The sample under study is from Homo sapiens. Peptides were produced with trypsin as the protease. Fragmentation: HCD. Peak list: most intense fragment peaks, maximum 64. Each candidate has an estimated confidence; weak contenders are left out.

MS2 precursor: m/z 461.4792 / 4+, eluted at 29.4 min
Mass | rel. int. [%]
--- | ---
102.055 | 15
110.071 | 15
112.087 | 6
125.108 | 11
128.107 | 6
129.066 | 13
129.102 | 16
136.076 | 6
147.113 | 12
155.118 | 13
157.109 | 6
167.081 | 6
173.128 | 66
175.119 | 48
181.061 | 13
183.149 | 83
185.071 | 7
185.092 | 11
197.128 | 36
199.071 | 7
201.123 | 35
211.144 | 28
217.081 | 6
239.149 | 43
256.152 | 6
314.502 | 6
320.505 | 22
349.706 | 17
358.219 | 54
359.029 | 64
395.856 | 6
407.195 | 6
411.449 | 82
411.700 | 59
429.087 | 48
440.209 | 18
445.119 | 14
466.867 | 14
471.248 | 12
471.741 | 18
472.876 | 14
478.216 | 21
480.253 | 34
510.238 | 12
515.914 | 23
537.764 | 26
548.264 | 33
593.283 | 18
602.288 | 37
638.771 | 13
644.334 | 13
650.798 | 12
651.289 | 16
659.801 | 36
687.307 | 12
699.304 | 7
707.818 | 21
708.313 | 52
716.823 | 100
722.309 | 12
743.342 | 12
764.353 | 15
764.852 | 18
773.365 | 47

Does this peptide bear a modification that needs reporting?
No.

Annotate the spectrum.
[(175.119, "y1 +R"), (358.219, "y5²⁺"), (239.149, "y5³⁺"), (480.253, "y7²⁺ +ED"), (320.505, "y7³⁺"), (537.764, "y8²⁺ +D"), (602.288, "y9²⁺ +E"), (659.801, "y10²⁺ +D"), (716.823, "y11²⁺ +N"), (478.216, "y11³⁺"), (773.365, "y12²⁺ +L"), (515.914, "y12³⁺"), (548.264, "y13³⁺ +P"), (411.449, "y13⁴⁺"), (201.123, "b2 +LS"), (157.109, "y1-H2O"), (349.706, "y5-NH3²⁺"), (471.248, "y7-H2O²⁺"), (471.741, "y7-NH3²⁺"), (593.283, "y9-H2O²⁺"), (650.798, "y10-H2O²⁺"), (651.289, "y10-NH3²⁺"), (707.818, "y11-H2O²⁺"), (708.313, "y11-NH3²⁺"), (764.353, "y12-H2O²⁺"), (764.852, "y12-NH3²⁺"), (173.128, "a2"), (167.081, "internal SP-H2O"), (183.149, "internal PL-CO"), (185.092, "internal SP"), (211.144, "internal PL"), (102.055, "imm E"), (112.087, "imm R-NH3"), (411.700, "y13⁴⁺+i")]

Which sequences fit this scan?
LSPLNDEDEDVRRER (99%)